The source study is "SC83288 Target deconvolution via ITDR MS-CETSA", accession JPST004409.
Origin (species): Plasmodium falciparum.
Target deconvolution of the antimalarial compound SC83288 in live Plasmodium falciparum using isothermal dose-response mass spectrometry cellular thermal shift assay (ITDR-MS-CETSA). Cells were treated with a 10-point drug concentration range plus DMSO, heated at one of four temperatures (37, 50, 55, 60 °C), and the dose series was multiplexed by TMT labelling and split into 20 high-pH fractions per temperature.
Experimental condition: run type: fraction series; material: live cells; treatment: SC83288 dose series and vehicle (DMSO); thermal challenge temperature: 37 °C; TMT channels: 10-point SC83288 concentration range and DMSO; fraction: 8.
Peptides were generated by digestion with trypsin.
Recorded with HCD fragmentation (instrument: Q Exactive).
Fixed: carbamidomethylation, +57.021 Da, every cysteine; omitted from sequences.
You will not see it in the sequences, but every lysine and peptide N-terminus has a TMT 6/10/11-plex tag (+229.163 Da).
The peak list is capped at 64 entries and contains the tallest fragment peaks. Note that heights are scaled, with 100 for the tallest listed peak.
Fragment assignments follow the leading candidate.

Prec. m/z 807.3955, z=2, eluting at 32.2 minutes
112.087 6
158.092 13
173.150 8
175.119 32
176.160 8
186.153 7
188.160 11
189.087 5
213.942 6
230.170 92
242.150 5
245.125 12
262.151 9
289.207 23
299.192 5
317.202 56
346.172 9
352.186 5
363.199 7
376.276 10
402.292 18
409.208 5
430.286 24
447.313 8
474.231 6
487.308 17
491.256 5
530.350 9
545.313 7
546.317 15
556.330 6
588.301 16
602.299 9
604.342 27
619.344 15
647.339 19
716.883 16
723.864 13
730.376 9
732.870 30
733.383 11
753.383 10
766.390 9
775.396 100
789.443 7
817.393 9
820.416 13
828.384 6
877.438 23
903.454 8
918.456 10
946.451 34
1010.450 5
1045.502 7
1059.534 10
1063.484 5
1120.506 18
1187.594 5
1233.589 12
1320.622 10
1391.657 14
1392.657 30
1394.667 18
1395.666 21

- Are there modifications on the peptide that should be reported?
  Yes, the peptide bears oxidation on M5.

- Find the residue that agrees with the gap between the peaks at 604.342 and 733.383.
  The separation is 129.041, consistent with glutamate (E) at residue mass 129.043.

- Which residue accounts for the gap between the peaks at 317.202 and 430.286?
  The residue matching the gap of 113.084 is leucine or isoleucine (L/I), residue mass 113.084.

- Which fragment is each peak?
  immonium R-NH3 = 112.087 | y1-NH3 = 158.092 | y1 = 175.119 | whole tag = 230.170 | y2-NH3 = 245.125 | y2 = 262.151 | a1 = 289.207 | b1 = 317.202 | y3-NH3 = 346.172 | y3 = 363.199 | a2 = 402.292 | b2 = 430.286 | y4-NH3 = 474.231 | b3 = 487.308 | y4 = 491.256 | y5 = 604.342 | a4 = 619.344 | b4 = 647.339 | b5-CH4SO = 730.376 | y6 = 733.383 | prec-CH4SO^2 = 775.396 | y7 = 820.416 | y8-CH4SO = 903.454 | b7-CH4SO = 946.451 | b7 = 1010.450 | b8-CH4SO = 1059.534 | y9-CH4SO = 1063.484 | y10-CH4SO = 1120.506 | b9-CH4SO = 1187.594 | b9-H2O = 1233.589

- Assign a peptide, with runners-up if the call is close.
  SLGCM[Oxidation]SELQTSR
Match probability: 99%

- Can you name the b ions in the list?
  b1, b2, b3, b4 and b7.

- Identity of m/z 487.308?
  m/z 487.308 is assigned as b3, that is, the first 3 residues (SLG), charge 1+.

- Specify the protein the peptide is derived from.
  Probable ATP-dependent 6-phosphofructokinase (PF3D7_0915400, Q8I2Z8), residues 774 to 785.